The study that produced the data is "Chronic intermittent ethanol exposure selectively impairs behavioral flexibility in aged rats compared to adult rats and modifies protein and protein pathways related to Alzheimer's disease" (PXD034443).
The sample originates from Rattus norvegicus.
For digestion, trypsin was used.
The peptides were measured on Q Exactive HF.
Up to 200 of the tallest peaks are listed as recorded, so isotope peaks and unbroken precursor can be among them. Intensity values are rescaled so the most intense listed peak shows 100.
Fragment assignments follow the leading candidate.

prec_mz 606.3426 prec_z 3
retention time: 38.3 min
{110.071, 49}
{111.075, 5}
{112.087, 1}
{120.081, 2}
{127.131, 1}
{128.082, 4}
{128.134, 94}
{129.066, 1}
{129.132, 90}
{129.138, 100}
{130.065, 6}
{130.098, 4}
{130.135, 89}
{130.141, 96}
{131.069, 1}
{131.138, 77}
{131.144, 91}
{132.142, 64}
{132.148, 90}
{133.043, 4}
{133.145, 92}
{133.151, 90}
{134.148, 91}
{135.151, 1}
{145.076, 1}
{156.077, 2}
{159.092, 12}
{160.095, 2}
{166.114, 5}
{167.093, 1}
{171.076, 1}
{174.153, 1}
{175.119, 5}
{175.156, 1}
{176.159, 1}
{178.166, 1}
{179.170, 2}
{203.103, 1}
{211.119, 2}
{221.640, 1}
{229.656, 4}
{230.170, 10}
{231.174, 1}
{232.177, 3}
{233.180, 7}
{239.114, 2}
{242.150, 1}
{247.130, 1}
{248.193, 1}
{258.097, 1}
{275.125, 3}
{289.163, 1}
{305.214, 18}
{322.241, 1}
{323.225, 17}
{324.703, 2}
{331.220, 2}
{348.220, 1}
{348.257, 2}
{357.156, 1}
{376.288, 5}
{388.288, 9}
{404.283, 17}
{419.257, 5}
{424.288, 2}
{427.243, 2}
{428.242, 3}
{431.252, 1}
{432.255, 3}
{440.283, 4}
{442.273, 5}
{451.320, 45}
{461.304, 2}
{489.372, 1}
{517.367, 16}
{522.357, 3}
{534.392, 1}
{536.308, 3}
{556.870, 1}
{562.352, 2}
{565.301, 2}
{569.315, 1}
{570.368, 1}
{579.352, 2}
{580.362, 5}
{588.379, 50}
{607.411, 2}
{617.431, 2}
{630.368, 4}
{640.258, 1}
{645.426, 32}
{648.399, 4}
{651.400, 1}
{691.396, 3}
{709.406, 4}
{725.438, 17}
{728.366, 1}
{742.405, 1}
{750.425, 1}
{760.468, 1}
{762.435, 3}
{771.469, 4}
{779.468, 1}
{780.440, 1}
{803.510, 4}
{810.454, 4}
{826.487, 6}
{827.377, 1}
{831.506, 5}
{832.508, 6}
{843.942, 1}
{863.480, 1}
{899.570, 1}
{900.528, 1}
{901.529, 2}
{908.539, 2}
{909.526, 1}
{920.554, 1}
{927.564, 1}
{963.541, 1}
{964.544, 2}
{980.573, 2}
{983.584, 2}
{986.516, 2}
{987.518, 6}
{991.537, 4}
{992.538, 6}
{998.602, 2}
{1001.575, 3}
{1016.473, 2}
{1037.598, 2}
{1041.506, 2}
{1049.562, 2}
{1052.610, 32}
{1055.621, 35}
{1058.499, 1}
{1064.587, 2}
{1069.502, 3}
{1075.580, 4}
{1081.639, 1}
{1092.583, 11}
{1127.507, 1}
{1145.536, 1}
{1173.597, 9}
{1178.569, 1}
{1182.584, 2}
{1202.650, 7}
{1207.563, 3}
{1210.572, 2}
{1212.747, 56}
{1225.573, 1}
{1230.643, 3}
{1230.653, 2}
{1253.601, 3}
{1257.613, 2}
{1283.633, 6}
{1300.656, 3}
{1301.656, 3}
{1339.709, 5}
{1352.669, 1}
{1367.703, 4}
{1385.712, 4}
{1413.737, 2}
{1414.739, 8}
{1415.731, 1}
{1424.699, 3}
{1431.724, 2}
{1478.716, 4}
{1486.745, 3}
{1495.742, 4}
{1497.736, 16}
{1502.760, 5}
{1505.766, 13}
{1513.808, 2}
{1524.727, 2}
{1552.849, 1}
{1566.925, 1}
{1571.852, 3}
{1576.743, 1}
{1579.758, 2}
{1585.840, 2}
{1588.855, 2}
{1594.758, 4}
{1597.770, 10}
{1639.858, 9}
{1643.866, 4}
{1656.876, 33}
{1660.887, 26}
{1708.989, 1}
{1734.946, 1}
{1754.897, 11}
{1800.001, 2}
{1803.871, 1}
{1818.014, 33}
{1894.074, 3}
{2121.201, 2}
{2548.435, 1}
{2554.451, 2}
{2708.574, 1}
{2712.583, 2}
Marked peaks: reporter ion at 129.138, reporter ion at 130.141, reporter ion at 128.134, reporter ion at 133.145, reporter ion at 134.148, reporter ion at 131.144, reporter ion at 133.151, reporter ion at 132.148, reporter ion at 129.132, reporter ion at 130.135, reporter ion at 131.138, reporter ion at 132.142, y(2) at 588.379, H immonium at 110.071, y(1) at 451.320, b(3) at 645.426, whole tag at 305.214, y(3) at 725.438, b(1) at 404.283, b(2) at 517.367, W immonium at 159.092, b(6) at 1092.583, y(7)-NH3 at 1283.633, y(4) at 826.487, a(1) at 376.288, b(4) at 831.506, H immonium 13C at 111.075, a(4) at 803.510, b(5) at 991.537, C(cam) immonium at 133.043, y(7) 13C at 1301.656, y(7) at 1300.656, y(5) at 986.516, a(6) at 1064.587, y(8) at 1413.737, a(3) at 617.431, W immonium 13C at 160.095, a(5) at 963.541, reporter ion at 135.151, y(2)-H2O at 570.368, a(2) at 489.372, reporter ion at 127.131
Peptide candidates:
1) [+304.2071]-VIQWC[+57.0215]THHK[+304.2071] [99%]
Modified residues: a TMTpro tag on the N-terminus, carbamidomethylation on C5 and a TMTpro tag on K9 | Precursor error: -0.2 ppm | Share of listed intensity explained: 68% | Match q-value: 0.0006 | Order not fixed by the main ion series: none